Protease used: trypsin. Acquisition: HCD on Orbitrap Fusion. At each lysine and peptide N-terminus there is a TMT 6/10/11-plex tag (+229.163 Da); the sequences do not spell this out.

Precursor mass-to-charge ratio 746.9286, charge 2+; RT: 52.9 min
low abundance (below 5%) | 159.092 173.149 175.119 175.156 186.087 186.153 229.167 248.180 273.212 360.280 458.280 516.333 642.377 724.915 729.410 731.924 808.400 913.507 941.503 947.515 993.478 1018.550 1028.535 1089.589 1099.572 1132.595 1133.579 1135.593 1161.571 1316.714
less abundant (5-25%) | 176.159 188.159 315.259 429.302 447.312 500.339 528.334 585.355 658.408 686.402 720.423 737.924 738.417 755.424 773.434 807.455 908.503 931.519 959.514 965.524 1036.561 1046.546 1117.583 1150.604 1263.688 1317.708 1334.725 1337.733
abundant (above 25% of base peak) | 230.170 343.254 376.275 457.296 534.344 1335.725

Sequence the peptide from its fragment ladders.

The precursor ion at m/z 746.9286 carries charge 2+, so its neutral mass is 1491.843 Da.

Start at 19.018 (water plus a proton) and follow the y series from the C-terminus:
y1 376.275: +357.257 = K(+229.16)
y2 447.312: +71.037 = A
y3 534.344: +87.032 = S
y4 720.423: +186.079 = W
y5 807.455: +87.032 = S
y6 908.503: +101.048 = T
y7 965.524: +57.021 = G
y8 1036.561: +71.037 = A
y9 1150.604: +114.043 = N
What remains between the final y ion and the whole peptide (MH+)? 342.25 = L/I with the terminal +229.16

The b ions, taken from the N-terminus, build up from a proton (1.007):
b1 343.254: +342.247 = L/I with the terminal +229.16
b2 457.296: +114.042 = N
b3 528.334: +71.038 = A
b4 585.355: +57.021 = G
b5 686.402: +101.047 = T
b6 773.434: +87.032 = S
b7 959.514: +186.080 = W
b8 1046.546: +87.032 = S
b9 1117.583: +71.037 = A
Delta mass, final b ion to full peptide (MH+ minus water): 357.26 = K(+229.16)

The matching peptide is LNAGTSWSAK; 1491.845 Da is its calculated mass. Caveat: nothing in these steps tells L from I.

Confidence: 0.99
Marked peaks: 376.275 (y1 +K) | 447.312 (y2 +A) | 534.344 (y3 +S) | 720.423 (y4 +W) | 807.455 (y5 +S) | 908.503 (y6 +T) | 965.524 (y7 +G) | 1036.561 (y8 +A) | 1150.604 (y9 +N) | 343.254 (b1 +L) | 457.296 (b2 +N) | 528.334 (b3 +A) | 585.355 (b4 +G) | 686.402 (b5 +T) | 773.434 (b6 +S) | 959.514 (b7 +W) | 1046.546 (b8 +S) | 1117.583 (b9 +A) | 516.333 (y3-H2O) | 947.515 (y7-H2O) | 1018.550 (y8-H2O) | 1132.595 (y9-H2O) | 1133.579 (y9-NH3) | 755.424 (b6-H2O) | 941.503 (b7-H2O) | 1028.535 (b8-H2O) | 1099.572 (b9-H2O) | 315.259 (a1) | 429.302 (a2) | 500.339 (a3) | 658.408 (a5) | 931.519 (a7) | 1089.589 (a9) | 737.924 (precursor-H2O^2) | 738.417 (precursor-NH3^2) | 186.087 (internal-NA) | 159.092 (imm(W)) | 230.170 (cleaved tag)